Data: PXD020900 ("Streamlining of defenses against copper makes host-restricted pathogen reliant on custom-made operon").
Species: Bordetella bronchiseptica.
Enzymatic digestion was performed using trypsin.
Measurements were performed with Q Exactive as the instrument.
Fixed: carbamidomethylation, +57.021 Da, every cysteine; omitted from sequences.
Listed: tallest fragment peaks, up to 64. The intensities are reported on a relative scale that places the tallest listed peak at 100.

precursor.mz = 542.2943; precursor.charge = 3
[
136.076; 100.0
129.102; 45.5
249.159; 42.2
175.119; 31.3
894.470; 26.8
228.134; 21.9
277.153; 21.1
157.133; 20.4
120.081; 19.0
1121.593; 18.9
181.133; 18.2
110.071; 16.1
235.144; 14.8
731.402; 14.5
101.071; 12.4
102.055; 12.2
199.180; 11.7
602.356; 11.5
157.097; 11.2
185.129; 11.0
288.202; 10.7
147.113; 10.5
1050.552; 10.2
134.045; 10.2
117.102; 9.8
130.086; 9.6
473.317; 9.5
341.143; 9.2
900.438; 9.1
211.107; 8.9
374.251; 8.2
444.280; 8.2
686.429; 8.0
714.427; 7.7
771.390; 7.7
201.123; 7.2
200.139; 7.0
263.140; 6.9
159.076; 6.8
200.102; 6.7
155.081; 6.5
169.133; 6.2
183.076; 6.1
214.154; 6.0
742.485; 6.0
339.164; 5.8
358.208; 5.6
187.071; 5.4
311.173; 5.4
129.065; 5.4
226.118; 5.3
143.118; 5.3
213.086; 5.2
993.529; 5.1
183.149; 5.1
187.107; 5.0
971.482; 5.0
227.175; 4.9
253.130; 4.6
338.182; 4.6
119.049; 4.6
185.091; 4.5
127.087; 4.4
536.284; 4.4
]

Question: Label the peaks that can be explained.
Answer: 136.076 imm(Y); 249.159 a2; 175.119 y1; 894.470 b8; 228.134 internal AGV; 277.153 b2; 1121.593 y10; 731.402 b7; 101.071 imm(Q); 102.055 imm(E); 602.356 y5; 1050.552 y9; 473.317 y4; 374.251 y3; 358.208 b3-H2O; 993.529 y8; 536.284 precursor-H2O^3

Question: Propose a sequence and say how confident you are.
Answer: IYVQAGVYEEVAKR (prob. 99%)

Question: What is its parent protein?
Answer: Succinate-semialdehyde dehydrogenase [NAD(P)+] (L490_1587, A0ABR4RCX0), residues 300 to 313.

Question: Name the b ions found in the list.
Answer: b2, b7 and b8.